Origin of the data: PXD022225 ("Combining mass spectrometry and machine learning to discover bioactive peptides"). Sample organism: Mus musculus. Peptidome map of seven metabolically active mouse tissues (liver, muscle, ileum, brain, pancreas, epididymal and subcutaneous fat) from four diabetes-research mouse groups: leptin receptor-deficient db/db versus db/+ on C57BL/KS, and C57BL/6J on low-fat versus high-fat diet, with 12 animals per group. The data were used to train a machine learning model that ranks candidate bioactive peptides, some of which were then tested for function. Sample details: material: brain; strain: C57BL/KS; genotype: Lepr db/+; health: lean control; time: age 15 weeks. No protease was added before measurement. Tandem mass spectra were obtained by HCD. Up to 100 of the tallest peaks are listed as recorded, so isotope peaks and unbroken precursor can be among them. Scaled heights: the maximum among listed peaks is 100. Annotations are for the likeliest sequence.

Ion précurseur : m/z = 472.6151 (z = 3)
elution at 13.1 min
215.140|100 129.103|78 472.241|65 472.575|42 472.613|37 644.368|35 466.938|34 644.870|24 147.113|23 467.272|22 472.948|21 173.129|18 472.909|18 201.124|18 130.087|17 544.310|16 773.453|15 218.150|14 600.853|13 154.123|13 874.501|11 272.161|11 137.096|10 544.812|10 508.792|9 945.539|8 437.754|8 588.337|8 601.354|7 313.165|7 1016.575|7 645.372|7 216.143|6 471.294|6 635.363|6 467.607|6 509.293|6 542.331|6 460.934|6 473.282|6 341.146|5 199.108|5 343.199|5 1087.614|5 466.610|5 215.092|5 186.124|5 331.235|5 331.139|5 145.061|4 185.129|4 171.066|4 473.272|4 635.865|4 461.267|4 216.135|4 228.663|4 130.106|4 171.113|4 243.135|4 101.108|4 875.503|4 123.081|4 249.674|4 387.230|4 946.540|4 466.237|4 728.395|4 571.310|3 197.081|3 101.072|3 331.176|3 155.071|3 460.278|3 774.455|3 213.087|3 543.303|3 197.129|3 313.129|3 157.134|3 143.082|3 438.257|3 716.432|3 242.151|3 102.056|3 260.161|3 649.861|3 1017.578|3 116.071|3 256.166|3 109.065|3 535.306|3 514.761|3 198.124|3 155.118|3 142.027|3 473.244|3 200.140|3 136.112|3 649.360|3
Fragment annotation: int. EL-CO = 215.140, y(1)-H2O = 129.103, prec^3+ = 472.613, y(13)^2+ = 644.368, prec-NH3^3+ = 466.938, y(13)^2+ isotope = 644.870, y(1) = 147.113, prec-NH3^3+ isotope = 467.272, prec^3+ isotope = 472.948, y(2)-NH3 = 201.124, y(1)-NH3 = 130.087, y(11)^2+ = 544.310, y(7) = 773.453, y(2) = 218.150, y(12)^2+ = 600.853, y(8) = 874.501, int. SLA = 272.161, y(11)^2+ isotope = 544.812, y(10)^2+ = 508.792, y(9) = 945.539, y(8)^2+ = 437.754, y(5) = 588.337, y(12)^2+ isotope = 601.354, y(10) = 1016.575, y(13)^2+ 2nd isotope = 645.372, int. EL-CO isotope = 216.143, b(13)^2+ = 635.363, prec-NH3^3+ 2nd isotope = 467.607, y(10)^2+ isotope = 509.293, b(6) = 542.331, prec^3+ 2nd isotope = 473.282, b(2)-NH3 = 199.108, int. SLAA = 343.199, y(11) = 1087.614, prec-H2O^3+ = 466.610, int. GK = 186.124, y(3) = 331.235, int. LA = 185.129, b(13)^2+ isotope = 635.865, b(2) = 216.135, y(1)-H2O isotope = 130.106, int. EL = 243.135, a(1) = 101.108, y(8) isotope = 875.503, y(7)^2+ = 387.230, y(9) isotope = 946.540, y(5)-NH3 = 571.310, imm(Q) = 101.072, y(4) = 460.278, y(7) isotope = 774.455, b(11)^2+ = 543.303, int. LA-CO = 157.134, int. AA = 143.082, y(8)^2+ isotope = 438.257, y(6) = 716.432, imm(E) = 102.056, y(10) isotope = 1017.578, int. LAA = 256.166, y(11)-H2O^2+ = 535.306, b(2)-H2O = 198.124, y(2)-H2O = 200.140
Proposed peptides:
1. KSLAAATGKQELAK - 99%
Modifications: none
Elemental formula: C61H110N18O20
Monoisotopic mass: 1414.8144 Da
Precursor mass error: +6.4 ppm
Explained intensity: 71%
Cleavages seen: 13 of 13
Organism: Mus musculus
Precursor neutral mass: 1414.823 Da